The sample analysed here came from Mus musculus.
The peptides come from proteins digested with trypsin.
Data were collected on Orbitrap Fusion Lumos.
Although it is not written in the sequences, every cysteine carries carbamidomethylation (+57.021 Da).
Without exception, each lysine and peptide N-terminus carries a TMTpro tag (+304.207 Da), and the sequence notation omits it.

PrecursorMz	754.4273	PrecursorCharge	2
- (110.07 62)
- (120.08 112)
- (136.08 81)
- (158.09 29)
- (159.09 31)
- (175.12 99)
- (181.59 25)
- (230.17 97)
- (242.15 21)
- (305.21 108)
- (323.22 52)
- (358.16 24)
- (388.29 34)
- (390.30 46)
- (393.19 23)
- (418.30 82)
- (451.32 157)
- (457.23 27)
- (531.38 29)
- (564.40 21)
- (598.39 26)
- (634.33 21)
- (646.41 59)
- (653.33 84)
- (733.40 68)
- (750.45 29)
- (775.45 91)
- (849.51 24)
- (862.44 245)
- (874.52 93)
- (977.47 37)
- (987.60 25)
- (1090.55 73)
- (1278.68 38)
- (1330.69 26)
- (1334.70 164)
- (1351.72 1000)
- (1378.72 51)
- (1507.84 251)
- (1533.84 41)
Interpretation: LLDEVIQSMR
Match confidence: 99%
Modifications: only the fixed ones
Chemical formula: C59[13C]7H115N15[15N]2O20S
Calculated monoisotopic mass: 1506.8401 Da
Intensity explained: 40%
Order taken from the database: S8-M9
Fragment ions:
ion	m/z
p	1507.84
y7	862.44
intact tag	305.21
y1	175.12
b5	874.52
b4	775.45
b1	418.30
y9	1090.55
y6	733.40
b3	646.41
a1	390.30
y8	977.47
y1-NH3	158.09
b2	531.38
internal LDEV	457.23
b6	987.60
internal LDE	358.16
y3	393.19
y5	634.33